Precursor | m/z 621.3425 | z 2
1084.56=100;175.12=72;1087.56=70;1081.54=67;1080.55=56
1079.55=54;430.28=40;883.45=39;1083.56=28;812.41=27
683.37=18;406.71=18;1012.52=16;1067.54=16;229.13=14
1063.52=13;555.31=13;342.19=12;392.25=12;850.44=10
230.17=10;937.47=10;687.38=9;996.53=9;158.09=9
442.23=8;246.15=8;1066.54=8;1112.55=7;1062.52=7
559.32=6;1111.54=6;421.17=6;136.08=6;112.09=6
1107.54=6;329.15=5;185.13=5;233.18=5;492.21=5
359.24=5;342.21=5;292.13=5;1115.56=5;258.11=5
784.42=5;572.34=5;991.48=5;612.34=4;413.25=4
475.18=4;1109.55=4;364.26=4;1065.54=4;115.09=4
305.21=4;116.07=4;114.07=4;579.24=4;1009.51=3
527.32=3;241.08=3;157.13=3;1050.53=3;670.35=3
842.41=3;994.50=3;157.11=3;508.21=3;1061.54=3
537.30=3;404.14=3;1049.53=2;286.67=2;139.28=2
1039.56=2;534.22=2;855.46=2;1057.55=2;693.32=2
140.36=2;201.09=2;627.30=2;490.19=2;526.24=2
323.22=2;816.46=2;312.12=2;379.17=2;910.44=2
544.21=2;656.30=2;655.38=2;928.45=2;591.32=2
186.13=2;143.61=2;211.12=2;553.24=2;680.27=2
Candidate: [TMTpro]-TYNEALAR 99%
PTMs: a TMTpro tag on the N-terminus; Monoisotopic mass: 1240.6736 Da; Error: -2.6 ppm; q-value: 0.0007; Protein match: Protein unc-13 homolog D (UNC13D, Q70J99); Order not fixed by the main ion series: T1-N3
Identified fragments:
175.12  y1
246.15  y2
359.24  y3
430.28  y4
559.32  y5
683.37  b3
812.41  b4
883.45  b5
996.53  b6
157.11  y1-H2O
158.09  y1-NH3
229.13  y2-NH3
342.21  y3-NH3
413.25  y4-NH3
655.38  a3
784.42  a4
855.46  a5
612.34  precursor-H2O²⁺
112.09  R-NH3 immonium
136.08  Y immonium
305.21  intact tag

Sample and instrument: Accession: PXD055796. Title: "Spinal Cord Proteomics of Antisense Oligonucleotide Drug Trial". Taxon: Homo sapiens. Conditions of this sample: run type: fraction series; material: spinal cord tissue; extract: high-pH reversed-phase peptide fraction; fraction: 60. The protein sample was treated with trypsin for digestion. MS instrument: Orbitrap Astral | fragmentation: HCD.